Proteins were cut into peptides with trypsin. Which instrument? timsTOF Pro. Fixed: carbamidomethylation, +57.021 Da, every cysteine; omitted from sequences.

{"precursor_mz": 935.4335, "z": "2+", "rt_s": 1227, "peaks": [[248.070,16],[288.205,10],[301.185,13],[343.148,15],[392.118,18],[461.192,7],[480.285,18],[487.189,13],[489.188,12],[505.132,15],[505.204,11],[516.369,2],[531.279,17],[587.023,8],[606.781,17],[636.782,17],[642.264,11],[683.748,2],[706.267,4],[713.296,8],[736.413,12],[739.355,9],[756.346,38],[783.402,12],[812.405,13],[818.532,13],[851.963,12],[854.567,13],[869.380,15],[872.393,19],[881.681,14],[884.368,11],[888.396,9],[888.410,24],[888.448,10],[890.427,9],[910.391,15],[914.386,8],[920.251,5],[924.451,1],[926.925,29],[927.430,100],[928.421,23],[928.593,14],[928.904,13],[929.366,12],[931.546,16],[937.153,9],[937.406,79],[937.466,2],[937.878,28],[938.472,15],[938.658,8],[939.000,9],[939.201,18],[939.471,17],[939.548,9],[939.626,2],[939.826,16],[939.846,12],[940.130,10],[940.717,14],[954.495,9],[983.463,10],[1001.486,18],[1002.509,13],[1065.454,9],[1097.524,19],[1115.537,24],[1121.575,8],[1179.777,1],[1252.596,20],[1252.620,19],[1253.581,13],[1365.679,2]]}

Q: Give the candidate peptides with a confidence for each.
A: CSGSIIHNLNNEQDIR - 99%

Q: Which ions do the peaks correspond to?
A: 288.205 y2 +IR, 531.279 y4 +QD, 888.410 y7 +NNE, 1001.486 y8 +L, 1115.537 y9 +N, 1252.596 y10 +H, 1365.679 y11 +I, 783.402 y13++ +SI, 248.070 b2 +CS, 392.118 b4 +GS, 505.204 b5 +I, 869.380 b8 +IHN, 756.346 y6-H2O, 1097.524 y9-H2O, 487.189 b5-H2O, 926.925 precursor-NH3++